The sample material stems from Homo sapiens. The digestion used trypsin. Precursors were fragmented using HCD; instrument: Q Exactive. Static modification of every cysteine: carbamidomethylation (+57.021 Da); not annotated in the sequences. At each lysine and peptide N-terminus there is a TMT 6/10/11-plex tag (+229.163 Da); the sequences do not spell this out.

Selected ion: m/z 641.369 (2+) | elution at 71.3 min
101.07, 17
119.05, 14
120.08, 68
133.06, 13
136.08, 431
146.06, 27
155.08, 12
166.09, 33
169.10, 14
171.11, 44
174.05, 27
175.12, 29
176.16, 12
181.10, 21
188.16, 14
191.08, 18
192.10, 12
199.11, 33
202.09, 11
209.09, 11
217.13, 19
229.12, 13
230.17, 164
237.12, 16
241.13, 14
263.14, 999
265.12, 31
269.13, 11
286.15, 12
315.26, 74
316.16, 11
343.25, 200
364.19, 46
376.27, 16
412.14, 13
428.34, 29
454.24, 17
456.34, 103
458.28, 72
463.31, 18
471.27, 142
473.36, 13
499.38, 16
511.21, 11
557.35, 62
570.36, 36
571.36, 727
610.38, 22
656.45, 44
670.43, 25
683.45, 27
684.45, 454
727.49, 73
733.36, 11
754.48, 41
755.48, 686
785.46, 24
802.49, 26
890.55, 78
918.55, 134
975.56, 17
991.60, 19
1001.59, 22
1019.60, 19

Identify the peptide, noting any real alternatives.
LIDLAYTPF
How sure: 0.99

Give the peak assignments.
120.08 -> immonium F; 136.08 -> immonium Y; 166.09 -> y1; 171.11 -> int. TP-CO; 181.10 -> int. TP-H2O; 199.11 -> int. TP; 229.12 -> int. ID; 230.17 -> whole tag; 237.12 -> int. YT-CO; 263.14 -> y2; 265.12 -> int. YT; 315.26 -> a1; 343.25 -> b1; 364.19 -> y3; 428.34 -> a2; 456.34 -> b2; 571.36 -> b3; 656.45 -> a4; 684.45 -> b4; 727.49 -> a5; 755.48 -> b5; 890.55 -> a6; 918.55 -> b6; 991.60 -> a7; 1001.59 -> b7-H2O; 1019.60 -> b7

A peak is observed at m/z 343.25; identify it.
At m/z 343.25: b1, corresponding to the first residue (L), charge 1+.

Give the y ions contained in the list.
y1, y2 and y3.

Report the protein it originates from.
Integrator complex subunit 14 (INTS14, Q96SY0), residues 204 to 212.